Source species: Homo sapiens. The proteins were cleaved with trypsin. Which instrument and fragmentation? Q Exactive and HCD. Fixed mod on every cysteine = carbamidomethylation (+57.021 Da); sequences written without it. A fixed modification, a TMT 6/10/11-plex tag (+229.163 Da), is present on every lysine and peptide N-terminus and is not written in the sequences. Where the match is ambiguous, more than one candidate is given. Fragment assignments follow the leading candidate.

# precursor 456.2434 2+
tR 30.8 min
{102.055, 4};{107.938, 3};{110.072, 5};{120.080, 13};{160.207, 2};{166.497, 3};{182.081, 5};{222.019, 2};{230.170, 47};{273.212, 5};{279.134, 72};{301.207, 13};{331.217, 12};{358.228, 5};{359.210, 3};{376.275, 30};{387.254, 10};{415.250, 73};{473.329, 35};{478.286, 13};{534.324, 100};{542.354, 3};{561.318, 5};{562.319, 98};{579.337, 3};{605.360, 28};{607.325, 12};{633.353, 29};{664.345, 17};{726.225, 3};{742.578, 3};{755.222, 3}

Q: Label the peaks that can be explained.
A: y1 182.081, y2 279.134, b1 301.207, b2 358.228, b3 415.250, b4 562.319, b5 633.353, a1 273.212, a3 387.254, a4 534.324, a5 605.360, imm. F 120.080, tag ion 230.170

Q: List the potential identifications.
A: AGGFAPY
Assignment confidence: confident, 99%

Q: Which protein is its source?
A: Collagen alpha-1(III) chain (COL3A1, P02461), residues 1213 to 1219.

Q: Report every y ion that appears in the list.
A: y1 and y2.

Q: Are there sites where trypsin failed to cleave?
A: Count: 0.